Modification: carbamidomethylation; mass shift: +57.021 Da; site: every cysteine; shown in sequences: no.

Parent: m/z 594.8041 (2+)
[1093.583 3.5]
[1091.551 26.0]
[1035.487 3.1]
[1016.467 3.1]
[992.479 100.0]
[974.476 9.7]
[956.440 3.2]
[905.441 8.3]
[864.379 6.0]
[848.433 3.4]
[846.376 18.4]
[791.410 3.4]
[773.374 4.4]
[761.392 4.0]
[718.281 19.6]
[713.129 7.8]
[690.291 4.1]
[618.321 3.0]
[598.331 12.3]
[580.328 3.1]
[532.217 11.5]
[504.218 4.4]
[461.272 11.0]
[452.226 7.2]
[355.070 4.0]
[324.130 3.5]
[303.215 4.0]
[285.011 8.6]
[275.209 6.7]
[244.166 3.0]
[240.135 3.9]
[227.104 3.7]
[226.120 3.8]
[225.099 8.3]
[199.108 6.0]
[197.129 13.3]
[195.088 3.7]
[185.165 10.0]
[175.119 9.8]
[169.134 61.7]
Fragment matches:
275.209 → y2
461.272 → y4
598.331 → y5
761.392 → y6
848.433 → y7
905.441 → y8
992.479 → y9
1091.551 → y10
197.129 → b2
974.476 → y9-18
169.134 → a2
195.088 → internal HG
324.130 → internal HGE
452.226 → internal HGEK
Candidate peptides: {"PVSGSYHGEKK": 0.99}
Modified residues: none
Monoisotopic mass: 1187.5935 Da
Backbone bonds with an ion: 8 of 10
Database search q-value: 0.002
Cleavage: one end was not made by the enzyme
Order taken from the database: G8-E9

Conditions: Experimental condition: organism: Carassius carassius. Protease used: trypsin. Measured on Q Exactive.